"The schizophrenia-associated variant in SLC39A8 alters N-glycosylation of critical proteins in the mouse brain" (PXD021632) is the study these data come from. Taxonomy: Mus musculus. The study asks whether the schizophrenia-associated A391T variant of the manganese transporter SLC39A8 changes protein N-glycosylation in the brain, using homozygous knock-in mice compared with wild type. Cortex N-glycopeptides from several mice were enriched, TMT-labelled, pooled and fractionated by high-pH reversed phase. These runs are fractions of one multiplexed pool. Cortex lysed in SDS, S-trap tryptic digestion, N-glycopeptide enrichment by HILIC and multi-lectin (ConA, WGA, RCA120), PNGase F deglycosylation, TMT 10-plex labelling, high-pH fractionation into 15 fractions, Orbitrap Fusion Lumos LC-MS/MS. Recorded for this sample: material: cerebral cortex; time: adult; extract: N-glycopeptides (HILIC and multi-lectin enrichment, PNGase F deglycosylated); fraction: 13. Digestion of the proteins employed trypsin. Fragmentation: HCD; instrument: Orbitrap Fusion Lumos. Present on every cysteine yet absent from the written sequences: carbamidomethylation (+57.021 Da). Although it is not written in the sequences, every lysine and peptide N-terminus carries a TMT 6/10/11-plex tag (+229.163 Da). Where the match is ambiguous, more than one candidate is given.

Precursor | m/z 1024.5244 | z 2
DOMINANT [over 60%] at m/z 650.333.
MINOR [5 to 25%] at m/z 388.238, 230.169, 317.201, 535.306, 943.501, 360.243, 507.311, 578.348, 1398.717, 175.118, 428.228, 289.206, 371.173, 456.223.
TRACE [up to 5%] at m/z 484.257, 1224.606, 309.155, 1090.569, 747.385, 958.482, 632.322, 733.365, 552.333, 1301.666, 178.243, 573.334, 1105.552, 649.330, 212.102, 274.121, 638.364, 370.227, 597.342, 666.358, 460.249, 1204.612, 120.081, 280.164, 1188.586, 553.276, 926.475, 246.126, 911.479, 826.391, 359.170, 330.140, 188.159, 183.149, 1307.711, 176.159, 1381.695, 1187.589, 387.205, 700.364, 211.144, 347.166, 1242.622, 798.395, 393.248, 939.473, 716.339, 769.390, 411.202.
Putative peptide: SAFDPPNFPICLLGN[Deamidated]R (prob. 95%)
Chemical formula: C90[13C]4H143N22[15N]O26S
Monoisotopic mass: 2047.0400 Da
Explained intensity: 86%
Bonds covered: 13 of 15
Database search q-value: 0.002
Organism: Mus musculus
Stretches of unproven order: P9-I10, G14-N15
Identified fragments:
imm(F)	120.081
y1	175.118
PI-CO internal	183.149
PI internal	211.144
PN internal	212.102
whole tag	230.169
IC-CO internal	246.126
IC internal	274.121
a1	289.206
PPN internal	309.155
b1	317.201
y3-NH3	330.140
y3	347.166
PNF internal	359.170
a2	360.243
b2-H2O	370.227
PIC internal	371.173
ICL internal	387.205
b2	388.238
PPNF internal	456.223
y4	460.249
PICL internal	484.257
a3	507.311
b3	535.306
PPNFP internal	553.276
y5	573.334
PICLL internal	597.342
b4-H2O	632.322
b4	650.333
PPNFPI internal	666.358
y6-NH3	716.339
y6	733.365
b5	747.385
y8-NH3	926.475
y8	943.501
b7	958.482
y9	1090.569
b8	1105.552
y10-NH3	1187.589
y10-NH3+i	1188.586
y10	1204.612
y11	1301.666
y12-NH3	1381.695
y12	1398.717